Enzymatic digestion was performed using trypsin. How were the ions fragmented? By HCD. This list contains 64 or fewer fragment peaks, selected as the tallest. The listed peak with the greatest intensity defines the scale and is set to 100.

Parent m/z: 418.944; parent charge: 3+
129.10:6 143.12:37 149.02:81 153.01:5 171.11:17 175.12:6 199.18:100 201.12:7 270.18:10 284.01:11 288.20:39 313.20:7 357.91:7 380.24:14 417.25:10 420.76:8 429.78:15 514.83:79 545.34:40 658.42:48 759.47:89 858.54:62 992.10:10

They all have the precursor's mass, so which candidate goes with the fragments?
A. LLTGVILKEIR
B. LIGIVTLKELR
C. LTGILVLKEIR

Option: B; peptide: LIGIVTLKELR. Matched b and y fragment ions: 6 for A, 10 for B and 5 for C.

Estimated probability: 99%
Ions assigned:
199.18: a2
759.47: y6
514.83: y9++
858.54: y7
658.42: y5
545.34: y4
288.20: y2
143.12: int. IG-CO
171.11: int. IG
429.78: y7++
380.24: y6++
270.18: int. GIV
417.25: y3
420.76: y7-H2O++
201.12: int. VT
175.12: y1